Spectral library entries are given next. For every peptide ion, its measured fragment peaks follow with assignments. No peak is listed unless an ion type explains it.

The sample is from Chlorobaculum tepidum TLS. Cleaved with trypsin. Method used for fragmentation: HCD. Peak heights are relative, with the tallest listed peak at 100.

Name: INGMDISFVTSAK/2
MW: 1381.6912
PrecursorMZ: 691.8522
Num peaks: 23
200.139 23 a2
201.124 14 y2-NH3
211.107 17 b2-NH3
218.149 16 y2
228.134 46 b2
235.107 7 int. SF
285.156 63 b3
304.096 11 int. GMD
305.182 27 y3
406.229 56 y4
418.138 19 int. NGMD
435.224 11 int. SFVT
505.298 23 y5
514.195 11 b5-NH3
531.225 9 b5
652.367 28 y6
739.398 100 y7
852.482 46 y8
967.510 87 y9
1098.549 18 y10
1155.570 88 y11
1252.590 14 y12-NH3
1269.614 33 y12
Posterior probability: 0.99

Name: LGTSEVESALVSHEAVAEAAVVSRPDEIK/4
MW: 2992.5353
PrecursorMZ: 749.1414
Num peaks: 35
189.087 37 int. TS
201.087 77 int. EA
201.124 24 int. EV-CO
217.082 74 int. SE
225.098 46 int. SH
229.118 27 int. EV
260.197 77 y2
272.160 51 b3
316.149 32 int. SEV
401.202 24 int. ESAL
470.224 29 b5-H2O
521.793 26 y9²⁺
601.315 26 y5
607.657 29 y17³⁺
692.869 26 y13²⁺
757.422 26 y6
842.451 36 y16²⁺
844.449 93 y7
910.979 28 y17²⁺
943.520 100 y8
954.493 86 y18²⁺
1004.029 51 y19²⁺
1004.528 68 y19²⁺ iso1
1042.586 87 y9
1060.573 46 y20²⁺
1096.096 29 y21²⁺
1113.624 81 y10
1184.664 62 y11
1204.122 27 y23²⁺
1204.634 55 y23²⁺ iso1
1313.708 62 y12
1384.744 81 y13
1483.806 40 y14
1554.851 26 y15
1555.858 40 y15 iso1
Posterior probability: 0.99

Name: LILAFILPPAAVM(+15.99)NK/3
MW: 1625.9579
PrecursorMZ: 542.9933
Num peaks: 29
199.180 69 a2
227.175 64 b2
240.134 7 int. PAA
261.158 11 y2
298.212 19 int. ILA
332.196 72 int. LAF
340.259 30 b3
341.698 9 y7-CH4SO²⁺
344.192 8 y3-CH4SO
373.697 39 y7²⁺
374.243 17 int. FIL
390.224 29 y8-CH4SO²⁺
408.191 17 y3
411.296 28 b4
422.223 100 y8²⁺
436.255 17 int. PPAAV
445.280 93 int. ILAF
507.260 11 y4
514.301 9 y5-CH4SO
530.371 21 a5
558.365 71 b5
578.295 19 y5
585.334 15 y6-CH4SO
649.335 17 y6
671.448 22 b6
682.386 50 y7-CH4SO
746.385 86 y7
779.440 50 y8-CH4SO
843.437 76 y8
Posterior probability: 0.99

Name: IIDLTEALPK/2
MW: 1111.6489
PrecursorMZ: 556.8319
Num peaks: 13
199.180 86 a2
227.175 22 b2
244.165 57 y2
302.135 9 int. TEA
342.202 25 b3
357.249 8 y3
415.219 10 int. LTEA
428.288 7 y4
459.207 9 int. DLTE
658.380 12 y6
771.462 13 y7
886.487 100 y8
999.575 17 y9
Posterior probability: 0.99